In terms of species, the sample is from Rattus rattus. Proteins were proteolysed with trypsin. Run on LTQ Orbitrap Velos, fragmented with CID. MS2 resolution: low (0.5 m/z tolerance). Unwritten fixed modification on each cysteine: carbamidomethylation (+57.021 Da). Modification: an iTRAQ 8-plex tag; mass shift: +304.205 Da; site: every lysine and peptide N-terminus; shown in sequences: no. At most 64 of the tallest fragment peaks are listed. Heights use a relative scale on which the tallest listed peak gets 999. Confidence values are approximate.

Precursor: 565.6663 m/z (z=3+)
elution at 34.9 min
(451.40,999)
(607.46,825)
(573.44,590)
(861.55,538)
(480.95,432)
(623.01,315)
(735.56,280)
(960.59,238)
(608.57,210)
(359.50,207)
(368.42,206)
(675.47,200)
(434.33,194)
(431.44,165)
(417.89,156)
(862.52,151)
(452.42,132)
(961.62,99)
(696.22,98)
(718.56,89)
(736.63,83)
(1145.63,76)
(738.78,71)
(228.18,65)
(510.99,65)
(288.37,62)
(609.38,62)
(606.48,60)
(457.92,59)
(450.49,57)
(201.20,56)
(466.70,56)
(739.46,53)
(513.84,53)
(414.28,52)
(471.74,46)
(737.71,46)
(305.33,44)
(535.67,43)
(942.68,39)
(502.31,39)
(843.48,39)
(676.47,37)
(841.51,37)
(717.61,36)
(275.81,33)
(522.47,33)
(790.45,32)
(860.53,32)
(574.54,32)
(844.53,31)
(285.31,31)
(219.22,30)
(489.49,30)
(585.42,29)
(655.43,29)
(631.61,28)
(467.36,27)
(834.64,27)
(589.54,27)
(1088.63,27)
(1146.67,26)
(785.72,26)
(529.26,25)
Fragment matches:
451.40: y1 +K
275.81: y2++ +V
607.46: y3 +G
735.56: y4 +Q
368.42: y4++
834.64: y5 +V
417.89: y5++
510.99: y7++ +N[Deamidated]A
631.61: y9++ +IQ
434.33: b1 +E
675.47: b3 +IQ
790.45: b4 +N[Deamidated]
861.55: b5 +A
431.44: b5++
960.59: b6 +V
480.95: b6++
1088.63: b7 +Q
1145.63: b8 +G
573.44: b8++
623.01: b9++ +V
589.54: y3-H2O
717.61: y4-H2O
718.56: y4-NH3
843.48: b5-H2O
452.42: y1 isotope
608.57: y3 isotope
676.47: b3 isotope
736.63: y4 isotope
862.52: b5 isotope
961.62: b6 isotope
1146.67: b8 isotope
Likeliest peptide: EIQN[Deamidated]AVQGVK
Reliability: probable
PTMs: deamidation on N4; Calculated monoisotopic mass: 1693.9824 Da; Mass error: -3.1 ppm; Intensity explained: 79%; Bonds covered: 8 of 9; Neutral mass: 1693.977 Da; Stretches of unproven order: I2-Q3